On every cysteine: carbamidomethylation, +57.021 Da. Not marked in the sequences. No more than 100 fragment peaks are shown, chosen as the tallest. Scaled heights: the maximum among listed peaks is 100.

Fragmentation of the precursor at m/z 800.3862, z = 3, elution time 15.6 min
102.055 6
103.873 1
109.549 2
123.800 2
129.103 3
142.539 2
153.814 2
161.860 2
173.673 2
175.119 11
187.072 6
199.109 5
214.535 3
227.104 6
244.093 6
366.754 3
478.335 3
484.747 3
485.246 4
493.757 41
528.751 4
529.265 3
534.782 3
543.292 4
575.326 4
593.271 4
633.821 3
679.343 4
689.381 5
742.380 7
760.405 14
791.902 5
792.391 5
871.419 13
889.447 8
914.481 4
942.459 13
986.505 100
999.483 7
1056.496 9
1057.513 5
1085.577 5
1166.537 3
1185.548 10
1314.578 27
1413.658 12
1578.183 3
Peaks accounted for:
102.055 → immonium E
175.119 → y1
187.072 → AD internal
199.109 → PE-CO internal
227.104 → PE internal
244.093 → GGE internal
484.747 → y10-H2O++
485.246 → y10-NH3++
493.757 → y10++
528.751 → b11++
534.782 → y11-NH3++
543.292 → y11++
575.326 → y6
593.271 → b12++
689.381 → y7
742.380 → b7
760.405 → y8
871.419 → b8
889.447 → y9
942.459 → b9
986.505 → y10
999.483 → b10
1056.496 → b11
1085.577 → y11
1185.548 → b12
1314.578 → b13
1413.658 → b14
Interpretation: KGQEADLEAGGEEVPEANGSAGKR, 0.99
Modified residues: none
Cleavages seen: 13 of 23
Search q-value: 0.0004
Protein: Cell growth-regulating nucleolar protein (LYAR, Q9NX58)
Residues: 225-248
Organism: Homo sapiens

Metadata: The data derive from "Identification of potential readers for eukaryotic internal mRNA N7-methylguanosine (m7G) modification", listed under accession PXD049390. Species sampled: Homo sapiens. Recorded for this sample: strain: HepG2; material: cell lysate; extract: biotinylated RNA probe streptavidin pull-down; fraction: gel band 05. Protease: trypsin. Acquired on Orbitrap Fusion Lumos.